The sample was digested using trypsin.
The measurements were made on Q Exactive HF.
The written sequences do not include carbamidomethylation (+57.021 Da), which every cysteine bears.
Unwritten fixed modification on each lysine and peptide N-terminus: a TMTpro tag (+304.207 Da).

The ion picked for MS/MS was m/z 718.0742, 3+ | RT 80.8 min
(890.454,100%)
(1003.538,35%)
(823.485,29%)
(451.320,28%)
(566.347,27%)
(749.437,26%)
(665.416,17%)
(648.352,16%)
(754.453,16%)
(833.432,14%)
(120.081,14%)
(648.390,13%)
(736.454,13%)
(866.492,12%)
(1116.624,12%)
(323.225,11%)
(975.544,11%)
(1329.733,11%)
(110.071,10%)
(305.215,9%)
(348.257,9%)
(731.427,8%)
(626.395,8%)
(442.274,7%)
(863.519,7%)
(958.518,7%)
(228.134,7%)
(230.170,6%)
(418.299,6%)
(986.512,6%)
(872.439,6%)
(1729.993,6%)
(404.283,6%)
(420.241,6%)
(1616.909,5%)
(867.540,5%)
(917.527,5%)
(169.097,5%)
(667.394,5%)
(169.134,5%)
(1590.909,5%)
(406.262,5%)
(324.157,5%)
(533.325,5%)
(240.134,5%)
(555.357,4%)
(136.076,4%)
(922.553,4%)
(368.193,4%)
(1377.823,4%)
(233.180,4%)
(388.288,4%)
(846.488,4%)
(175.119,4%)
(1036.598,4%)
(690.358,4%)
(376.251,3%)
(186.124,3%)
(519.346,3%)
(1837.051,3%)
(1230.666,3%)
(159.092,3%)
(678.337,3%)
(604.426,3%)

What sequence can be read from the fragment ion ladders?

The precursor at m/z 718.0742 with charge 3+ has a neutral mass of 2151.201 Da.

y series (read from the C-terminus; start 19.018, water plus a proton):
y1 451.320: +432.302 = K(+304.21)
y2 566.347: +115.027 = D
y3 665.416: +99.069 = V
y4 736.454: +71.038 = A
y5 823.485: +87.031 = S
y6 922.553: +99.068 = V
y7 1036.598: +114.045 = N
Spacing between the final y ion and MH+: 1115.61 = a stretch that the mass alone does not identify

Take a proton (1.007) as the start and read the b series from the N-terminus:
b1 420.241: +419.234 = D with the terminal +304.21
b2 533.325: +113.084 = L/I
b3 648.352: +115.027 = D
b5 833.432: +185.080 = possibly A + N, or G + Q
b6 890.454: +57.022 = G
b7 1003.538: +113.084 = L/I
b8 1116.624: +113.086 = L/I
b9 1230.666: +114.042 = N
b10 1329.733: +99.067 = V

Together the steps give DLD<185.080>GLLNVSAVDK, with each open stretch written as its mass. L stands for leucine or isoleucine, which have the same mass.

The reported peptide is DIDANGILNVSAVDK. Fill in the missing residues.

Gap 185.080 -> AN (185.080)
Peptide mass: 2151.203 Da (calculated).

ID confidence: 0.99
Fragment matches: 228.134 -> internal LN, 305.215 -> whole tag, 420.241 -> b(1), 451.320 -> y(1), 533.325 -> b(2), 566.347 -> y(2), 648.352 -> b(3), 648.390 -> y(3)-NH3, 665.416 -> y(3), 736.454 -> y(4), 823.485 -> y(5), 833.432 -> b(5), 872.439 -> b(6)-H2O, 890.454 -> b(6), 922.553 -> y(6), 975.544 -> a(7), 986.512 -> b(7)-NH3, 1003.538 -> b(7), 1036.598 -> y(7), 1116.624 -> b(8), 1230.666 -> b(9), 1329.733 -> b(10)